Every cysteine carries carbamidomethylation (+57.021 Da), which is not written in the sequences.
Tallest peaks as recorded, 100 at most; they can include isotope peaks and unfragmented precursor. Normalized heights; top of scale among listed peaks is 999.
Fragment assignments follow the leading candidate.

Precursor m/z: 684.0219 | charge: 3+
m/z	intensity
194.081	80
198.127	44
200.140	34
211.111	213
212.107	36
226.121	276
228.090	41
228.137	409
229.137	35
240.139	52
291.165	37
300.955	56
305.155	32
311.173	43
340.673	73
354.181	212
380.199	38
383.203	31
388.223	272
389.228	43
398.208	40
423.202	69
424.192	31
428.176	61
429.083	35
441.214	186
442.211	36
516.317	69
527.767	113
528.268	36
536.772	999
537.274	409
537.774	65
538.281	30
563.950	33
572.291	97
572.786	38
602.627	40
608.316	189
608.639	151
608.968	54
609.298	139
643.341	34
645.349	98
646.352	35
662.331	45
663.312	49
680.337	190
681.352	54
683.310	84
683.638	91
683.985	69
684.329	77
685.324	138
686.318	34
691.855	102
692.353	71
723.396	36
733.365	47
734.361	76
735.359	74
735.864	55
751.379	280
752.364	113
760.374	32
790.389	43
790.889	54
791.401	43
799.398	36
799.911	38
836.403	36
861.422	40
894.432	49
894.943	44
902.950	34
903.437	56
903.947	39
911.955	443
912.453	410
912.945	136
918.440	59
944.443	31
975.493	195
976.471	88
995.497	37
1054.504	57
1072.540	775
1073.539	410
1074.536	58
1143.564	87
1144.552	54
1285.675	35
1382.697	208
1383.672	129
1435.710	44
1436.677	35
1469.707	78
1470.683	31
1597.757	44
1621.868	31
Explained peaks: y3 +SGK = 291.165, y4 +P = 388.223, y5 +K = 516.317, y6 +E = 645.349, y7 +D = 760.374, y8 +T = 861.422, y9 +G = 918.440, y10 +G = 975.493, y11 +P = 1072.540, y11^2 = 536.772, y12 +A = 1143.564, y12^2 = 572.291, y15 +PAA = 1382.697, y15^2 = 691.855, y16 +S = 1469.707, y17 +Q = 1597.757, y17^2 = 799.398, y19^2 +PQ = 911.955, b2 +VQ = 228.137, y11-H2O = 1054.504, y11-H2O^2 = 527.767, y17-H2O^2 = 790.389, y17-NH3^2 = 790.889, y19-H2O^2 = 902.950, y19-NH3^2 = 903.437, b2-NH3 = 211.111, a2 = 200.140, internal-QP-CO = 198.127, internal-QP = 226.121, internal-PAAA = 311.173, internal-QPQ = 354.181, internal-PGGTD = 428.176, internal-PQQS = 441.214, internal-PQQSPA = 609.298, y4 M+1 = 389.228, y11-H2O^2 M+1 = 528.268, y11^2 M+1 = 537.274, y11^2 M+2 = 537.774, y6 M+1 = 646.352, y15^2 M+1 = 692.353, y19-NH3^2 M+1 = 903.947, y19^2 M+1 = 912.453, y11 M+1 = 1073.539, y11 M+2 = 1074.536
Likeliest peptide: VQPQQSPAAAPGGTDEKPSGK
Match confidence: firm, 99%
Modifications: none; Elemental formula: C86H140N26O32; Calculated monoisotopic mass: 2049.0127 Da; Precursor error: +15.2 ppm; Matched intensity: 67%; Cleavages seen: 14 of 20; From protein: 26S proteasome non-ATPase regulatory subunit 2 (PSMD2, Q13200); Protein positions: 11-31; Measured neutral mass: 2049.044 Da; Cleavage: one end was not made by the enzyme

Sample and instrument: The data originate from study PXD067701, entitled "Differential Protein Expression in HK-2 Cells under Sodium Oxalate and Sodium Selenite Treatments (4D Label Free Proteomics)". The sample was taken from Homo sapiens. Sample conditions: strain: HK-2; material: cells. The enzyme used for digestion was trypsin. Instrument: Q Exactive, HCD.